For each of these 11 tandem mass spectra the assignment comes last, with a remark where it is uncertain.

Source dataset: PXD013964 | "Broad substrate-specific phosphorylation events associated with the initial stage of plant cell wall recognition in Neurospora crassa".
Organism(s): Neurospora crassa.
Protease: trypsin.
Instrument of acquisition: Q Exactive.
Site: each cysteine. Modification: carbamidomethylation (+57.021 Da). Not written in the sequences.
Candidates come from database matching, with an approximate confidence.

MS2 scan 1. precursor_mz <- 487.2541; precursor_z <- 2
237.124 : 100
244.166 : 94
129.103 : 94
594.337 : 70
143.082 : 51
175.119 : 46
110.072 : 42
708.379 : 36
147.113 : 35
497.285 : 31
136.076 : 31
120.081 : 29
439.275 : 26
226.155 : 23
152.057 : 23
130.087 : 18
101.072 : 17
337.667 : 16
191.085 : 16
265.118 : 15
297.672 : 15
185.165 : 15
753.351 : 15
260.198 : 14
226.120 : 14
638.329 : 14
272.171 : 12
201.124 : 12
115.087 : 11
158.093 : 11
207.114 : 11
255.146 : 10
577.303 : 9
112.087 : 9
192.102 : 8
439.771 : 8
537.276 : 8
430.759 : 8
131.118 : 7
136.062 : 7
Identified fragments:
ion	m/z
y1 +R	175.119
y2 +P	272.171
y4 +PQ	497.285
y5 +P	594.337
y5 2+	297.672
y6 +N	708.379
b2 +TY	265.118
y1-NH3	158.093
y2-NH3	255.146
a2	237.124
immonium Q	101.072
immonium R-NH3	112.087
immonium Y	136.076
Proposed sequence: TYNPPQPR picked at isotope +1 (prob. 99%)

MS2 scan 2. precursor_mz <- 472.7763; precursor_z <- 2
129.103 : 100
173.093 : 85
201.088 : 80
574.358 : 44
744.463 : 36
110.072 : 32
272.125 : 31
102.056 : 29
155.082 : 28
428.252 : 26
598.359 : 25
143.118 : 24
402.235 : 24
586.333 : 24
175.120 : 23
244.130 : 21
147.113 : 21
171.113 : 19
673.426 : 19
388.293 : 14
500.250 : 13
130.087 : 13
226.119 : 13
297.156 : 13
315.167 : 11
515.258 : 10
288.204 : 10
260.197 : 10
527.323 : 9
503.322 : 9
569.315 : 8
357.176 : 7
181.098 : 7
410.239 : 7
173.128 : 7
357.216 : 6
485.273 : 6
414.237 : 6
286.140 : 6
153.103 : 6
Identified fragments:
ion	m/z
y1 +K	147.113
y2 +I	260.197
y3 +K	388.293
y4 +D	503.322
y5 +A	574.358
y6 +V	673.426
y7 +A	744.463
b2 +AE	201.088
b3 +A	272.125
y1-H2O	129.103
y1-NH3	130.087
y8-H2O 2+	428.252
a2	173.093
a3	244.130
int. AV-CO	143.118
int. AV	171.113
int. VAD	286.140
int. ADK	315.167
int. AVAD	357.176
int. DKI	357.216
int. VADK	414.237
immonium E	102.056
Proposed sequence: AEAVADKIK (prob. 99%)

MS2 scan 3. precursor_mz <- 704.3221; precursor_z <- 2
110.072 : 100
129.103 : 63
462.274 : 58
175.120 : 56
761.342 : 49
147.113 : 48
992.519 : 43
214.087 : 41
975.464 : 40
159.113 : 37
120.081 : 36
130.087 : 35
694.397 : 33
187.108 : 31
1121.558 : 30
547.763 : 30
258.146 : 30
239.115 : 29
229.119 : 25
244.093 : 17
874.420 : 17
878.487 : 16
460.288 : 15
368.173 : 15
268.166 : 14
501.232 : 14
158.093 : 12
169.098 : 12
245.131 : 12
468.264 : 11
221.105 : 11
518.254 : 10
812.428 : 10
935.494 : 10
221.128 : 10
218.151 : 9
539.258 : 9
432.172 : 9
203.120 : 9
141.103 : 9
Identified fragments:
ion	m/z
y1 +K	147.113
y4 +QNE	518.254
y7 +GAD	761.342
y8 +I	874.420
y9 +T	975.464
b3 +FM[Oxidation]H	432.172
y1-H2O	129.103
y1-NH3	130.087
y2-H2O	258.146
y4-NH3	501.232
y10-H2O 2+	547.763
b3-CH4SO	368.173
int. GAD	244.093
immonium H	110.072
immonium F	120.081
Proposed sequence: FM[Oxidation]HTIGADQNEK picked at isotope +1 (prob. 90%)

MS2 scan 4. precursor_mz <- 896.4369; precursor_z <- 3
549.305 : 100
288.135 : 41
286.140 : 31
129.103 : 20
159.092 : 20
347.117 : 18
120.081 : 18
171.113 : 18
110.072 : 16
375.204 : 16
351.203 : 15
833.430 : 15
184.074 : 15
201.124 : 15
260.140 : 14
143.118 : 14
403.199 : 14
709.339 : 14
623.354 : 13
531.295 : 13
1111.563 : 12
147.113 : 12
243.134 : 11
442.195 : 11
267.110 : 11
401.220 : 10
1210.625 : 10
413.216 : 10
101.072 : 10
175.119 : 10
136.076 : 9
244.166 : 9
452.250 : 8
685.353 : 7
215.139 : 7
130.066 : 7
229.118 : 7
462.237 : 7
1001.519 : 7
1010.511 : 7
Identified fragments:
ion	m/z
y1 +K	147.113
y3 +HE	413.216
y5 +PL	623.354
y8 +INC	1010.511
y9 +T	1111.563
y10 +V	1210.625
b2 +VA	171.113
b3 +D	286.140
y1-H2O	129.103
y2-NH3 2+	130.066
a2	143.118
immonium Q	101.072
immonium H	110.072
Proposed sequence: VADLEEMLAQCDVVTINCPLHEK picked at isotope +3 (prob. 90%)

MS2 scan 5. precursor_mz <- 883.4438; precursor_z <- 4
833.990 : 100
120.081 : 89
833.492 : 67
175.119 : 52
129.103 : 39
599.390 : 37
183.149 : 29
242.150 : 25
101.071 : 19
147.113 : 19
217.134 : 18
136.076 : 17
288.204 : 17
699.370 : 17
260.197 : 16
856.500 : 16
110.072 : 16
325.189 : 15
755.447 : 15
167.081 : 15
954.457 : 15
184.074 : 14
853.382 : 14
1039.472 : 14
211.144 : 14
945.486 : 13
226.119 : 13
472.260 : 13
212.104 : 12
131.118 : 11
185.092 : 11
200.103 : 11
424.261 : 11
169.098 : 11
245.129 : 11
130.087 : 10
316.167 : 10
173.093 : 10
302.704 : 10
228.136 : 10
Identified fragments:
ion	m/z
y1 +R	175.119
y2 +I	288.204
y5 +PTL	599.390
y8 +TSS[Phospho]	954.457
b2 +LQ	242.150
b6	699.370
y7-H3PO4	755.447
y8-H3PO4	856.500
b3-H2O	325.189
int. PFA	316.167
immonium Q	101.071
immonium F	120.081
Proposed sequence: LQTEINPIVNPFATATGDSSTFGTLTSS[Phospho]PTLIR picked at isotope +1 (prob. 45%); alternatively LQTEINPIVNPFATATGDSSTFGTLTS[Phospho]SPTLIR picked at isotope +1 (prob. 10%)
Localization is not certain.

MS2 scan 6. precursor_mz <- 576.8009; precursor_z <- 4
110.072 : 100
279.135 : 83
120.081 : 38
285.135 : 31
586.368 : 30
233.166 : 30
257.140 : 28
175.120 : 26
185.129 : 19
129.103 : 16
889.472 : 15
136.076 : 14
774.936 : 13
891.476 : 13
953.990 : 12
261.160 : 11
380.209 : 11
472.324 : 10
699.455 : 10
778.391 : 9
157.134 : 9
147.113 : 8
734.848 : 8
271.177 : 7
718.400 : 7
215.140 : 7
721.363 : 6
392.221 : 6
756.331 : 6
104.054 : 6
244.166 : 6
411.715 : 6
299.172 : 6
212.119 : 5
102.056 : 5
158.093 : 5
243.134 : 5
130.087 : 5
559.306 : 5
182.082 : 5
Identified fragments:
ion	m/z
y1 +R	175.120
y4 +ALI	472.324
y5 +N	586.368
y6 +I	699.455
y12 2+	718.400
y13 2+ +L	774.936
y16 2+ +GGD	889.472
y17 2+ +E	953.990
b2 +HF	285.135
b7	756.331
b13 2+	734.848
y1-NH3	158.093
y2-NH3	271.177
b3-H2O	380.209
a2	257.140
int. AL-CO	157.134
int. AL	185.129
int. IE-CO	215.140
int. FI-CO	233.166
int. IE	243.134
int. FI	261.160
int. INA	299.172
immonium E	102.056
immonium H	110.072
immonium F	120.081
Proposed sequence: HFIEGGDLGNRE[Methyl]EHINALIR (prob. 30%); alternatively HFIEGGDLGNREE[Methyl]HINALIR (prob. 30%); alternatively HFIEGGDLGNR[Methyl]EEHINALIR (prob. 30%)
Localization is not certain.

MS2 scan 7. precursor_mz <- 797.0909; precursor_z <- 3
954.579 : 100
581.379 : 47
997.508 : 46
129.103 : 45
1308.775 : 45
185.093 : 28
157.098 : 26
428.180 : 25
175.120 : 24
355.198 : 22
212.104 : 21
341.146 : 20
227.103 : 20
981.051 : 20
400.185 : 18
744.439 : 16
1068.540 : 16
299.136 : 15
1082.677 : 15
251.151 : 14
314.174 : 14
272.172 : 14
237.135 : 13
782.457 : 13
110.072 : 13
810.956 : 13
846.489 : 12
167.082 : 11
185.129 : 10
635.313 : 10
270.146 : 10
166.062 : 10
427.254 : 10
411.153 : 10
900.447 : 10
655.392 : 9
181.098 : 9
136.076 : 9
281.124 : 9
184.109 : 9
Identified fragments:
ion	m/z
y1 +R	175.120
y2 +P	272.172
y5 +PVL	581.379
y6 +Y	744.439
y8 +PL	954.579
y9 +K	1082.677
y11 +PE	1308.775
y14 2+ +PSA	782.457
y15 2+ +G	810.956
y16 2+ +A	846.489
y19 2+ +PTA	981.051
b2 +SP	185.093
b3 +N	299.136
b4 +E	428.180
b2-H2O	167.082
b3-H2O	281.124
b4-NH3	411.153
a2	157.098
a4	400.185
int. PN-CO	184.109
int. PN	212.104
int. EP	227.103
int. PTA	270.146
int. PNE	341.146
int. PEK	355.198
immonium Y	136.076
Proposed sequence: SPNEPTAAGPSAPEKPLYPVLPR picked at isotope +1 (prob. 99%)

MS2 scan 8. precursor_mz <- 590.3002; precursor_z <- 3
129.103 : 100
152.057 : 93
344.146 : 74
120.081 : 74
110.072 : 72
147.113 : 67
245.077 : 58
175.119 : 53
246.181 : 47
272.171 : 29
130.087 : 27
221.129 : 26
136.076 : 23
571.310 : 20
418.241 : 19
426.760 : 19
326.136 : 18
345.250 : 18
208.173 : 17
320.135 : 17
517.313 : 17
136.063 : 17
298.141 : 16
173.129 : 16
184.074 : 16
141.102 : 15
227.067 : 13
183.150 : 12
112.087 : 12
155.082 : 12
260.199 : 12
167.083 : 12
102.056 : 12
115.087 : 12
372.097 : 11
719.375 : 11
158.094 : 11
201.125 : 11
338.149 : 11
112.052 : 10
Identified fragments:
ion	m/z
y1 +R	175.119
y4 +GVS	418.241
y5 +V	517.313
y7 +SD	719.375
y1-NH3	158.094
immonium R-NH3	112.087
immonium F	120.081
Proposed sequence: RPIVTFS[Phospho]PASDVGVSR picked at isotope +1 (prob. 40%); alternatively RPIVT[Phospho]FSPASDVGVSR picked at isotope +1 (prob. 5%)
Localization is not certain.

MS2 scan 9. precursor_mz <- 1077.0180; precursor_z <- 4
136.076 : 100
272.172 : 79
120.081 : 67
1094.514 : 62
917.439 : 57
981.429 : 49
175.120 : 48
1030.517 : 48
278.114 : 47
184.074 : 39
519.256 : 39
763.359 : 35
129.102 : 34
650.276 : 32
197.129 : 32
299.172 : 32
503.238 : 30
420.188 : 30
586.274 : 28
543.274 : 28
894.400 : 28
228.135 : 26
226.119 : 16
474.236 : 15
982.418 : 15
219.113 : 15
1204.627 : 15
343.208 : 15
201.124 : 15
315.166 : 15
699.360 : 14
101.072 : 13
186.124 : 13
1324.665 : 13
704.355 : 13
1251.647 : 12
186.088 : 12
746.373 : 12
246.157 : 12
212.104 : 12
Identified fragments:
ion	m/z
y1 +R	175.120
y2 +P	272.172
y3 +A	343.208
y4 +C	503.238
y5 +M[Oxidation]	650.276
y6 +L	763.359
y7 +M	894.400
y8 +S	981.429
y9 +L	1094.514
b4	420.188
b5 +V	519.256
y5-CH4SO	586.274
y6-CH4SO	699.360
y8-CH4SO	917.439
y9-CH4SO	1030.517
int. PV	197.129
int. VT	201.124
int. FA	219.113
int. NI	228.135
int. YN	278.114
int. NVT	315.166
immonium Q	101.072
immonium F	120.081
immonium Y	136.076
Proposed sequence: AAYNVTTSSDPVIQELAEKDEATIFATDNILSMLM[Oxidation]CAPR picked at isotope +3 (prob. 45%); alternatively AAYNVTTSSDPVIQELAEKDEATIFATDN[Deamidated]ILSMLM[Oxidation]CAPR picked at isotope +2 (prob. 30%); alternatively AAYNVTTSSDPVIQ[Deamidated]ELAEKDEATIFATDNILSMLM[Oxidation]CAPR picked at isotope +2 (prob. 10%)
The extra dalton could be deamidation or an isotope peak.

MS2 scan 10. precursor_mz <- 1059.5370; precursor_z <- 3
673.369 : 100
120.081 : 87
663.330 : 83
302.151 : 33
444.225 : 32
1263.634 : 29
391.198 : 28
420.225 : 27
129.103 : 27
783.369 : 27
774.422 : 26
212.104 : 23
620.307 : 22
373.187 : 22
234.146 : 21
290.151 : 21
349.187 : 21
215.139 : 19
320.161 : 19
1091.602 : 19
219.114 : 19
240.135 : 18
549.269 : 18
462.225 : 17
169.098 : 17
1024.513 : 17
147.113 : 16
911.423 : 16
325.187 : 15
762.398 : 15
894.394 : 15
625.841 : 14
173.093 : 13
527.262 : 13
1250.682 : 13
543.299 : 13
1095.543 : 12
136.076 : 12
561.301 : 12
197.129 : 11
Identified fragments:
ion	m/z
y1 +K	147.113
y2 +S	234.146
y3 +W	420.225
y4 +E	549.269
y5 +A	620.307
y6 +Y	783.369
y7 +Q	911.423
y8 +L	1024.513
y9 +A	1095.543
y11 +PA	1263.634
b13	1250.682
b13 2+	625.841
y1-H2O	129.103
y7-NH3	894.394
a2	215.139
int. PAA	240.135
int. AAF	290.151
immonium F	120.081
immonium Y	136.076
Proposed sequence: IEGPNASKPTLAAFLATDDPAALQYAEWSK picked at isotope +1 (prob. 90%)

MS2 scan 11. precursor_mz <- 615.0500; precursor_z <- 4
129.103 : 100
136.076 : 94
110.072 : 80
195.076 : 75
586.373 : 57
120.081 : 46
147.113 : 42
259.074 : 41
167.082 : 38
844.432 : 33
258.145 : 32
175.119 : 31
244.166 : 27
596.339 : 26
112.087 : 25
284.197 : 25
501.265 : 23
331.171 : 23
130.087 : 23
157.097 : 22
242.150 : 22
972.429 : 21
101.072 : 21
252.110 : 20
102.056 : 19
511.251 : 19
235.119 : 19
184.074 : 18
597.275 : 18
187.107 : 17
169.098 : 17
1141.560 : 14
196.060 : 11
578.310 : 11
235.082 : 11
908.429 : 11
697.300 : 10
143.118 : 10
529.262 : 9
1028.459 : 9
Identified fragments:
ion	m/z
y1 +K	147.113
y8	1028.459
y9 +L	1141.560
y14 2+	844.432
y1-H2O	129.103
y1-NH3	130.087
y2-NH3	258.145
b2-H2O	259.074
a1	102.056
immonium Q	101.072
immonium H	110.072
immonium F	120.081
immonium Y	136.076
Proposed sequence: EM[Oxidation]LQNHPSKPHLANFEEYQK picked at isotope +1 (prob. 55%)